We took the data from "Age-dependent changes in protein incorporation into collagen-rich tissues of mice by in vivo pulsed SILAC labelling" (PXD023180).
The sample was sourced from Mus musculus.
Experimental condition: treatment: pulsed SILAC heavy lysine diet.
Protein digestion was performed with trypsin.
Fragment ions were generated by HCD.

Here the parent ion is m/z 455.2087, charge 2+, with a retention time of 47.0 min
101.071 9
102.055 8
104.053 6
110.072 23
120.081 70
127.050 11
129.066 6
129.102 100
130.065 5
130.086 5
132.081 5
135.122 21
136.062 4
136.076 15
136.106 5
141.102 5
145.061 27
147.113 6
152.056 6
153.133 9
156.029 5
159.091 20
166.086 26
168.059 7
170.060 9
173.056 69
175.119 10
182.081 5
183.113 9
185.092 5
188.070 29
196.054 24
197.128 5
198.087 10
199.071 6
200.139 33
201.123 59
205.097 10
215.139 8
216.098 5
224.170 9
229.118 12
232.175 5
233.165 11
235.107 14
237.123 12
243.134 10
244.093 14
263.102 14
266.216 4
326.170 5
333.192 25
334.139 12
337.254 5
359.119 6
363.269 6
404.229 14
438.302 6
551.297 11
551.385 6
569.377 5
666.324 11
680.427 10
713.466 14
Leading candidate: DGADFAKW [99%]
PTMs: none; Formula: C42H56N10O13; Share of listed intensity explained: 31%; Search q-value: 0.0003; Measured neutral mass: 908.403 Da
Ion assignments:
120.081: F immonium
145.061: a2
159.091: W immonium
173.056: b2
205.097: y1
216.098: a3
244.093: b3
333.192: y2
334.139: int ADF
359.119: b4
404.229: y3
551.297: y4
666.324: y5